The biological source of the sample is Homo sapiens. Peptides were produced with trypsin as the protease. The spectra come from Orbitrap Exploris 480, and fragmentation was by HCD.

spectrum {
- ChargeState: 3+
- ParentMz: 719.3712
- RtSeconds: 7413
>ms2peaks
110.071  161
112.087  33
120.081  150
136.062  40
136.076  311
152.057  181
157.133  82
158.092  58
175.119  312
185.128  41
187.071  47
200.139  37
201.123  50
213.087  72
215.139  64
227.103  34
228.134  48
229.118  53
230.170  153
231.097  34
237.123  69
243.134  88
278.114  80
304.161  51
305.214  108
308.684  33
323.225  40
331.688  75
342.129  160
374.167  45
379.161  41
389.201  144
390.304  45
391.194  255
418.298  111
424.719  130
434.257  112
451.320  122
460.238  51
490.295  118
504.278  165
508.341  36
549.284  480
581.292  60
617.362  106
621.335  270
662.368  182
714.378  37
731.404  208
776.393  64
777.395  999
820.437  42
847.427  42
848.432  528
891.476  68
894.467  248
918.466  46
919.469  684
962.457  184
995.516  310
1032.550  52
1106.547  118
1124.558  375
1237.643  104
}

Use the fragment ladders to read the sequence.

In neutral form, the 3+ precursor at m/z 719.3712 has a mass of 2155.092 Da.

y ladder as read from the C-terminus, with water plus a proton (19.018) as the base:
y1 175.119: +156.101 = R
y2 304.161: +129.042 = E
y3 391.194: +87.033 = S
y4 504.278: +113.084 = L/I
y5 617.362: +113.084 = L/I
y6 731.404: +114.042 = N
y7 894.467: +163.063 = Y
y8 995.516: +101.049 = T
y9 1124.558: +129.042 = E
y10 1237.643: +113.085 = L/I
End of the y ladder to MH+: 918.46 = an open gap

We read the b series from the N-terminus, starting from a proton (1.007):
b1 434.257: +433.250 = E with the terminal +304.21
b2 549.284: +115.027 = D
b3 662.368: +113.084 = L/I
b4 777.395: +115.027 = D
b5 848.432: +71.037 = A
b6 919.469: +71.037 = A
b7 1032.550: +113.081 = L/I

The spectrum is assigned to (tmtpro)-EDIDAAIETYNLLSER, calculated mass 2155.097 Da. The ladders do not distinguish L from I.

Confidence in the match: 99%
Annotation:
m/z 777.395: b4
m/z 919.469: b6
m/z 848.432: b5
m/z 549.284: b2
m/z 1124.558: y9
m/z 175.119: y1
m/z 136.076: imm Y
m/z 995.516: y8
m/z 391.194: y3
m/z 894.467: y7
m/z 731.404: y6
m/z 662.368: b3
m/z 504.278: y4
m/z 1106.547: y9-H2O
m/z 434.257: b1
m/z 305.214: cleaved tag
m/z 617.362: y5
m/z 1237.643: y10
m/z 243.134: internal IE
m/z 157.133: internal AI-CO
m/z 278.114: internal YN
m/z 213.087: internal ET-H2O
m/z 891.476: a6
m/z 215.139: internal IE-CO
m/z 158.092: y1-NH3
m/z 229.118: internal DI
m/z 1032.550: b7
m/z 304.161: y2
m/z 201.123: internal LS
m/z 228.134: internal NL
m/z 187.071: internal DA
m/z 374.167: y3-NH3
m/z 820.437: a5
m/z 379.161: internal TYN
m/z 185.128: internal AI
m/z 714.378: y6-NH3
m/z 200.139: internal NL-CO
m/z 231.097: internal ET
m/z 112.087: imm R-NH3